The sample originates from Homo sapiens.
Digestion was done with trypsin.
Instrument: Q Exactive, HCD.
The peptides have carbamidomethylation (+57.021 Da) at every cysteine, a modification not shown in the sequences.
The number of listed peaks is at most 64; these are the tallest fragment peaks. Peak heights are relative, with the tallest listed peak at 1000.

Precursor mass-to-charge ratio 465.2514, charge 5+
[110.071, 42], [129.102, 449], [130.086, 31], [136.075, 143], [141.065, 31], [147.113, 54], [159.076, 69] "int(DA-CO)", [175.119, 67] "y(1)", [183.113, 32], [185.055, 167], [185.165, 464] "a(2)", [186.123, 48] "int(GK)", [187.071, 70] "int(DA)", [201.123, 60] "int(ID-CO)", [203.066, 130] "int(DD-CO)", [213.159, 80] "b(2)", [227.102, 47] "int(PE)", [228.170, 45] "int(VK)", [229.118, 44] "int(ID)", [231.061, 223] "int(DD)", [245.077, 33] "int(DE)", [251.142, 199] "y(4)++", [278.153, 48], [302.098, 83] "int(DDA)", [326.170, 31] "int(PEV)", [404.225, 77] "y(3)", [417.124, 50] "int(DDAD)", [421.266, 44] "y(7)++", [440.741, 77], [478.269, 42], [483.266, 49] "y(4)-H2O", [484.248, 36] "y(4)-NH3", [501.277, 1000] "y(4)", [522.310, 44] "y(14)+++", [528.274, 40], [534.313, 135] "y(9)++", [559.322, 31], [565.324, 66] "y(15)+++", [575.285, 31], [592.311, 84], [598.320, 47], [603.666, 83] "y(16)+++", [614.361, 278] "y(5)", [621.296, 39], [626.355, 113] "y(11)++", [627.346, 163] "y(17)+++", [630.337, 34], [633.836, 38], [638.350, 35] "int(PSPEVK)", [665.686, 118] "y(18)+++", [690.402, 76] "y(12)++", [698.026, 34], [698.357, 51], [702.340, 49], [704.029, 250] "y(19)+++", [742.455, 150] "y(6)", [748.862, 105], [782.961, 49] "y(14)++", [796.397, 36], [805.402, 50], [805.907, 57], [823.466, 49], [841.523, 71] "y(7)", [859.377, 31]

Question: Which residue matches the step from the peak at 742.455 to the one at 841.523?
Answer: Subtraction gives 99.068, which matches the residue mass of valine (V) (99.068).

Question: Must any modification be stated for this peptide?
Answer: No, there is none to report.

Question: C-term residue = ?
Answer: Arginine, R.

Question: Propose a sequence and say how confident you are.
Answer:
1) VIDDADEGKKPSPEVKIPTQR [0.99]

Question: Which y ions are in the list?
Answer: y1, y3, y4, y5, y6, y7, y9, y11, y12, y14, y15, y16, y17, y18 and y19.

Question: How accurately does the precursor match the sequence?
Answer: Computed m/z 465.2518, giving -0.9 ppm error.

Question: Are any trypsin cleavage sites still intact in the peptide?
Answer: After K9 and K16; 2 in total.

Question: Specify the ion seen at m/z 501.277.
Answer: For m/z 501.277, the assignment is y(4): the last 4 residues (PTQR), charge 1+.